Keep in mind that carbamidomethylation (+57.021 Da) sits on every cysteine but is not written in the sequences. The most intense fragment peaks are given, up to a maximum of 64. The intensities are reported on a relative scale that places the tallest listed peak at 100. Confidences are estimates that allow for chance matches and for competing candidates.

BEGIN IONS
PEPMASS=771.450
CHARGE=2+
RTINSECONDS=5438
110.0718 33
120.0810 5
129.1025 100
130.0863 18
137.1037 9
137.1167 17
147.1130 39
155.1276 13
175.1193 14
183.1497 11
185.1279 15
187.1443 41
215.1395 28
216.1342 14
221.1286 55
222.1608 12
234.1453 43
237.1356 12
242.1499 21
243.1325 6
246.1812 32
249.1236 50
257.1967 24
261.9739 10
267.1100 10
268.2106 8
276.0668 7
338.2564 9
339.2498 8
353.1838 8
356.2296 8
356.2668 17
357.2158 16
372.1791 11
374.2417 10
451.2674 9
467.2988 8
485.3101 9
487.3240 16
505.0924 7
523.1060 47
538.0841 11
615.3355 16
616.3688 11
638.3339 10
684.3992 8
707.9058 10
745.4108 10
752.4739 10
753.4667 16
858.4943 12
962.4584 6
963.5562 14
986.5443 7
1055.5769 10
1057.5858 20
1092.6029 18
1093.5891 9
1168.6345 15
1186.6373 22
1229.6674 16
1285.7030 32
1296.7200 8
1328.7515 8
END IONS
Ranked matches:
1. KKVEAQLQ[Deamidated]ELQVK - high
Calculated monoisotopic mass: 1540.8825 Da
Protein match: Myosin-9 (MYH9, P35579)
Residues: 1248-1260
Species: Homo sapiens
Residues whose order the peaks leave open: none
Fragment annotation:
129.1025,y1-H2O
147.1130,y1
1285.7030,y11
246.1812,y2
257.1967,b2
1186.6373,y10
1057.5858,y9
130.0863,y1-NH3
356.2668,b3
487.3240,y4
357.2158,y3-NH3
858.4943,y7
616.3688,y5
372.1791,internal LQ[Deamidated]E
374.2417,y3
745.4108,y6
1055.5769,b9
338.2564,b3-H2O
485.3101,b4
467.2988,b4-H2O
684.3992,b6
1296.7200,b11
356.2296,y3-H2O
986.5443,y8

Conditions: Species of origin: Homo sapiens. The sample: material: eutopic endometrial stromal cells; method: SILAC spike-in standard, Q Exactive LC-MS/MS. Proteolysis: trypsin. The spectra were recorded with HCD fragmentation.